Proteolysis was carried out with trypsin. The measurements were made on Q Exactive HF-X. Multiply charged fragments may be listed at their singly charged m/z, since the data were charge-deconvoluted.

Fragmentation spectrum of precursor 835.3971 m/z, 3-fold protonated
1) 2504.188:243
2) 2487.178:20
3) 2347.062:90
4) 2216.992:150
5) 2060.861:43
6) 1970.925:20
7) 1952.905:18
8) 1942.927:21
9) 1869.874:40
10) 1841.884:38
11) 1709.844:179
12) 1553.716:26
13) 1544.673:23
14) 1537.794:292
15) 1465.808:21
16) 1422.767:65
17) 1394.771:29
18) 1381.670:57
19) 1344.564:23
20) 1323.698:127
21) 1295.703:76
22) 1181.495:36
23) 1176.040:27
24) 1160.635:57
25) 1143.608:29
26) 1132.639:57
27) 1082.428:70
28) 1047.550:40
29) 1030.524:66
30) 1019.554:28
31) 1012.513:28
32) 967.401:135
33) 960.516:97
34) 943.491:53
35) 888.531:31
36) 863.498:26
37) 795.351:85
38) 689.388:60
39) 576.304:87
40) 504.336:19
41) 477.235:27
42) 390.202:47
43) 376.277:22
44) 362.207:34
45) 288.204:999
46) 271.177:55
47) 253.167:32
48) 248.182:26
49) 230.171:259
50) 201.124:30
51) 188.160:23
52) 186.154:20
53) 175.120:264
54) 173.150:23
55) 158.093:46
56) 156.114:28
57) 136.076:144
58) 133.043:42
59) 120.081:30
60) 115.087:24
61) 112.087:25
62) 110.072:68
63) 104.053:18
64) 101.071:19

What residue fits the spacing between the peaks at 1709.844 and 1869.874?
The gap equals 160.030 and corresponds to cysteine (C) with carbamidomethylation, which has a residue mass of 160.031.

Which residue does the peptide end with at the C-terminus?
That is arginine (R).

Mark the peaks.
175.120	y1 +R
288.204	y2 +I
795.351	y6
967.401	y8 +GD
1082.428	y9 +D
1181.495	y10 +V
1344.564	y11 +Y
1544.673	y13 +SL
390.202	b1 +(tmt)-C(cam)
477.235	b2 +S
576.304	b3 +V
689.388	b4 +I
960.516	b6 +RD
1047.550	b7 +S
1160.635	b8 +L
1323.698	b9 +Y
1422.767	b10 +V
1537.794	b11 +D
1709.844	b13 +GD
1869.874	b14 +C(cam)
1970.925	b15 +T
2216.992	b17 +MD
158.093	y1-NH3
271.177	y2-NH3
943.491	b6-NH3
1030.524	b7-NH3
1143.608	b8-NH3
1952.905	b15-H2O
362.207	a1
1019.554	a7
1132.639	a8
1295.703	a9
1394.771	a10
1841.884	a14
1942.927	a15
2504.188	precursor
201.124	internal SL
104.053	imm(M)
112.087	imm(R-NH3)
133.043	imm(C(cam))
136.076	imm(Y)
230.171	intact tag

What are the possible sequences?
(tmt)-C(cam)SVIRDSLYVDGDC(cam)TMDIR
Reliability: 0.99